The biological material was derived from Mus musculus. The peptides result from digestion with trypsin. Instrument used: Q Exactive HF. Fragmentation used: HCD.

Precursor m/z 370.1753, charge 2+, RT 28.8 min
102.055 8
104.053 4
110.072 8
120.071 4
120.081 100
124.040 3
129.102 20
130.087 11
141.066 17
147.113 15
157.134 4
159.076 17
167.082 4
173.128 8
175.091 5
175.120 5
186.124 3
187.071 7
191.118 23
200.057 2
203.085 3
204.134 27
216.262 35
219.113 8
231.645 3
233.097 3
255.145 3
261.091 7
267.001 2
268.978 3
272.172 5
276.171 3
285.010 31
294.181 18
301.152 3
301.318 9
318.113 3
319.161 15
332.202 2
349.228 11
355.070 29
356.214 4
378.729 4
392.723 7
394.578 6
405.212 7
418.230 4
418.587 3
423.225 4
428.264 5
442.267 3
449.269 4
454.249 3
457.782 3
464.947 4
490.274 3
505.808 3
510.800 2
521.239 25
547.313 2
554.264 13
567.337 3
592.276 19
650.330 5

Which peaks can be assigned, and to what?
147.11 y(1), 204.13 y(2), 319.16 y(3), 418.23 y(4), 521.24 y(5), 592.28 y(6), 219.11 b(2), 129.10 y(1)-H2O, 130.09 y(1)-NH3, 186.12 y(2)-H2O, 301.15 y(3)-H2O, 191.12 a(2), 175.09 int(CV-CO), 203.09 int(CV), 318.11 int(CVD), 120.08 Imm-F

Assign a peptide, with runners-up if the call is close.
FACVDGK (prob. 99%)

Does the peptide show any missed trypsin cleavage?
No missed sites.

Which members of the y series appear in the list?
y1, y2, y3, y4, y5 and y6.

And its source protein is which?
Clathrin heavy chain 1 (Cltc, Q68FD5), residues 1258 to 1264; the same sequence is also encoded elsewhere (other genes: 1).

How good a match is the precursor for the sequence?
The deviation from the calculated m/z of 370.1758 is -1.4 ppm.